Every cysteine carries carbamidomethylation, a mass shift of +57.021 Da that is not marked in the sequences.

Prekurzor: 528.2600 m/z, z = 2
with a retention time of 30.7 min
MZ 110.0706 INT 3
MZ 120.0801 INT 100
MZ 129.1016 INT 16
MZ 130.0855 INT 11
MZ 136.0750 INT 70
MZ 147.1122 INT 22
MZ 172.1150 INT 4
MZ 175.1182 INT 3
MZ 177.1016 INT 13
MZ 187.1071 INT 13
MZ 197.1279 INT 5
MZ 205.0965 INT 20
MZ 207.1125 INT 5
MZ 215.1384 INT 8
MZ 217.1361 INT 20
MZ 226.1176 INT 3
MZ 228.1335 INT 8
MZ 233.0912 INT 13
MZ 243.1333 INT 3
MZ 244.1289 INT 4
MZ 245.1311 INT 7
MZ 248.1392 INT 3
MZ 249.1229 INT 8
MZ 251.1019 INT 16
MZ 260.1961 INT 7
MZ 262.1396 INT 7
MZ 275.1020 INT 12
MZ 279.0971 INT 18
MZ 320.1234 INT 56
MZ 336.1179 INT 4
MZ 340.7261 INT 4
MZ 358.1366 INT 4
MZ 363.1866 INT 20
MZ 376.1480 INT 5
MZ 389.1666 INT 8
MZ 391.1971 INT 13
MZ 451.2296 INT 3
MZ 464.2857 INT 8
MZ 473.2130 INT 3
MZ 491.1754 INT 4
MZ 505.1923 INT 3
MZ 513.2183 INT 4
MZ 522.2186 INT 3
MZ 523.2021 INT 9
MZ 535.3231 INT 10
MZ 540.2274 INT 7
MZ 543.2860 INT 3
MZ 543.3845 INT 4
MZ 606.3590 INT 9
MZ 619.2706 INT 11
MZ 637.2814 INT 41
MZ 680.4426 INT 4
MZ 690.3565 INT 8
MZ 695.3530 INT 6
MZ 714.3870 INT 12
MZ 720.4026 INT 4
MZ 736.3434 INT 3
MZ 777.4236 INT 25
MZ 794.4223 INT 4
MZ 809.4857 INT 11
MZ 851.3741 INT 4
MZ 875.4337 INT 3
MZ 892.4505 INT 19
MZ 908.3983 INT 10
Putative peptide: YDGNAAGFIK - very high
Monoisotopic mass: 1054.5084 Da | Intensity explained: 48% | Backbone bonds with an ion: 8 of 9 | Protein match: ABC transporter related (Fjoh_1895, A5FIN6) | Position in protein: 50-59 | Taxon: Flavobacterium johnsoniae | Precursor neutral mass: 1054.505 Da
Interpreted peaks: 120.0801 = imm. F; 129.1016 = y1-H2O; 130.0855 = y1-NH3; 136.0750 = imm. Y; 147.1122 = y1; 177.1016 = GF-CO internal; 205.0965 = GF internal; 251.1019 = a2; 260.1961 = y2; 279.0971 = b2; 336.1179 = b3; 358.1366 = DGNA internal; 464.2857 = y4; 535.3231 = y5; 606.3590 = y6; 720.4026 = y7; 777.4236 = y8; 892.4505 = y9
Further peaks fit a co-eluting peptide: MIEHLAVLK [z=2] - 245.1311 = b2; 543.3845 = y5; 680.4426 = y6; 695.3530 = b6; 794.4223 = b7; 809.4857 = y7

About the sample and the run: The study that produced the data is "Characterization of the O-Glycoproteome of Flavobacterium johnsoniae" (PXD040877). organism=Flavobacterium johnsoniae UW101. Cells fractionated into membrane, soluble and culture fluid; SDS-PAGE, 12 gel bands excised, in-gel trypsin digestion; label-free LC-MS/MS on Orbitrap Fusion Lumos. Conditions of this sample: strain: UW101; extract: SDS-PAGE gel bands, trypsin digest. Protease for the digest: trypsin. The mass spectrometer was Orbitrap Fusion Lumos.